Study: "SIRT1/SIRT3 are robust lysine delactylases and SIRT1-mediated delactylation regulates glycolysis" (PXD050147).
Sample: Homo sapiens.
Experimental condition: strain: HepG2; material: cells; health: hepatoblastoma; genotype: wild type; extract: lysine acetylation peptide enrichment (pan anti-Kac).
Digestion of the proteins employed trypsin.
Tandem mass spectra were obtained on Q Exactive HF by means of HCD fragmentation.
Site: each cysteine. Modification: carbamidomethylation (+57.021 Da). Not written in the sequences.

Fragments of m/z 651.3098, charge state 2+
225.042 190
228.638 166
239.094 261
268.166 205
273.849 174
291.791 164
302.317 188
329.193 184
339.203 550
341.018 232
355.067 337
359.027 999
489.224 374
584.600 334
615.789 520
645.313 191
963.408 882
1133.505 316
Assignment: APK[Acetyl]SACGVCPGR, 0.99
Molecular formula: C52H88N18O17S2
Calculated monoisotopic mass: 1300.6016 Da
Neutral mass: 1300.605 Da
Order not fixed by the main ion series: P2-K3, S4-C6, G7-V8, P10-R12
Assignments: 329.193 y3; 489.224 y4; 645.313 y6; 963.408 y9; 615.789 y11 2+; 339.203 b3; 268.166 internal PK[Acetyl]